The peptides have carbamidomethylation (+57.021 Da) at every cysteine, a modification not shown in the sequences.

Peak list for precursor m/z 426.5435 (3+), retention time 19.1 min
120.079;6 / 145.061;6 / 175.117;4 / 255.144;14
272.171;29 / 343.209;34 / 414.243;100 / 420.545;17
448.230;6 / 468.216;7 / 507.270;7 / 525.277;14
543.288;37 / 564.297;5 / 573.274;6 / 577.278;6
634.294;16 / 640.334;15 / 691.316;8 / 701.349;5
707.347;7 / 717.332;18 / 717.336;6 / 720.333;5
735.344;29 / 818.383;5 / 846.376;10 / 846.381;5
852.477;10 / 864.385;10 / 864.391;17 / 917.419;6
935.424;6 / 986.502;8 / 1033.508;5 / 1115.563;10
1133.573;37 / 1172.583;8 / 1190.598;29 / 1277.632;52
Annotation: {"414.24": "y4", "1277.63": "p", "543.29": "y5", "1133.57": "y10", "343.21": "y3", "272.17": "y2", "735.34": "b7", "1190.60": "y11", "717.33": "b7-H2O", "420.55": "p-H2O^3+", "634.29": "b6", "255.14": "y2-NH3", "525.28": "y5-H2O", "864.39": "b8", "1115.56": "y10-H2O", "846.38": "b8-H2O", "986.50": "y9", "1172.58": "y11-H2O", "707.35": "a7", "468.22": "b9^2+", "577.28": "b5", "120.08": "immonium F", "917.42": "b9-H2O", "935.42": "b9", "448.23": "b4", "145.06": "b2", "701.35": "y7", "175.12": "y1"}
Likeliest peptide: SGFREGTEAAPR
Estimated probability: 99%
Close rivals: none
Monoisotopic mass: 1276.6160 Da
Mass error: -5.7 ppm
Bond coverage: 11 of 11
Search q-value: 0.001
Neutral mass: 1276.609 Da

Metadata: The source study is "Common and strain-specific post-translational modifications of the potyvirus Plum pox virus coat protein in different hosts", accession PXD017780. The sample: material: purified virions; extract: phosphopeptide enrichment (IMAC). Peptides were generated by digestion with trypsin. These spectra were measured on TripleTOF 5600.